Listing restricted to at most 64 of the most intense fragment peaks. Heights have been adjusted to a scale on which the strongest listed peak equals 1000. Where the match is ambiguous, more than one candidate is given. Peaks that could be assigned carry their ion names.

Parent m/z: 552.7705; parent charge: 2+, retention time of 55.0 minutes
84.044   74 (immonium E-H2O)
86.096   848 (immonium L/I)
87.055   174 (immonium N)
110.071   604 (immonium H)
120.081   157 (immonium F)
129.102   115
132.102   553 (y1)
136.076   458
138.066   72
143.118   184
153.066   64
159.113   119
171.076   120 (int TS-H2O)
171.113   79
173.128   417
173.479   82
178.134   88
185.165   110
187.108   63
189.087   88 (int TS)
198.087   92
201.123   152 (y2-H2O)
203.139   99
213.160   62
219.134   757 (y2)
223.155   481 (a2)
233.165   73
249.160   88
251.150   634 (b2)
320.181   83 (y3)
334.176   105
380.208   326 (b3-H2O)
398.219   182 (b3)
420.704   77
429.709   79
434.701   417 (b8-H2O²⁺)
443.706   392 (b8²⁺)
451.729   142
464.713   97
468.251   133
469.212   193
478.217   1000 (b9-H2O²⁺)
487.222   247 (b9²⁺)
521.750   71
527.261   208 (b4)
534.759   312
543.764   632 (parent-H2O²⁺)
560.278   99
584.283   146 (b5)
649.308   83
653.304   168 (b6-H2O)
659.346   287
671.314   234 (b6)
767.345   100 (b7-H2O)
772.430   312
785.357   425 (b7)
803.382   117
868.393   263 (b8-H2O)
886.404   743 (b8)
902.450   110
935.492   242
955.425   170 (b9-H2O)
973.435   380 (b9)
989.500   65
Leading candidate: HLFEGSNTSL (99%)
Chemical formula: C48H73N13O17; Precursor mass error: +1.5 ppm; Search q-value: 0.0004; Protein's organism: Homo sapiens; Precursor neutral mass: 1103.526 Da; Order not shown by the fragments: H1-L2

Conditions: The material is from Homo sapiens. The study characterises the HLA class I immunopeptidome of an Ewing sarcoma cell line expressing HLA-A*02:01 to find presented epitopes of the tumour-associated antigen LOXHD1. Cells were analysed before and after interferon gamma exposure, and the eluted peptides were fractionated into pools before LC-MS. Experimental condition: run type: fraction series; strain: SK-N-MC expressing HLA-A*02:01; material: cells; health: Ewing sarcoma; treatment: interferon gamma; dose: 100 IU/mL; time: 24 h; extract: HLA class I peptides (bb7.2 immunoprecipitation); fraction: 8. These are peptides measured without any protease digest. Recorded with HCD fragmentation (instrument: Orbitrap Fusion).